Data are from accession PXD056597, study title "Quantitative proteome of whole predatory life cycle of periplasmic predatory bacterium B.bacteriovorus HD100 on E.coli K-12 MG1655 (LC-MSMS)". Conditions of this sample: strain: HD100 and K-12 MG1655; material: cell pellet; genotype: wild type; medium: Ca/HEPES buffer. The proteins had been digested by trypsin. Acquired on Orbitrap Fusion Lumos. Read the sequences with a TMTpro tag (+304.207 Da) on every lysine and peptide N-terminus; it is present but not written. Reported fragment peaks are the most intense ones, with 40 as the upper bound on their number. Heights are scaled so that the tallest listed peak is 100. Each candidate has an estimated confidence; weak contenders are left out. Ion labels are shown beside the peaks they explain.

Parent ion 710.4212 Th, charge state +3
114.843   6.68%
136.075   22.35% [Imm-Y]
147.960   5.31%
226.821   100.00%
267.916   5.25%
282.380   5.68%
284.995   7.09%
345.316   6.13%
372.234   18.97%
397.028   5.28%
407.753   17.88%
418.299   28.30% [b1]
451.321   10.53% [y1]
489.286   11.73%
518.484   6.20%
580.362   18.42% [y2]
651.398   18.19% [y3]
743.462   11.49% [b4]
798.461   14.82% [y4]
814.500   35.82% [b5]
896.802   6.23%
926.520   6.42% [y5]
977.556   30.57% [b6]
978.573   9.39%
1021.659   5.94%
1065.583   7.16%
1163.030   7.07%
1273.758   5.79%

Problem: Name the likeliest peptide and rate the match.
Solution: IPVEAYILQFAEK
ID confidence: 99%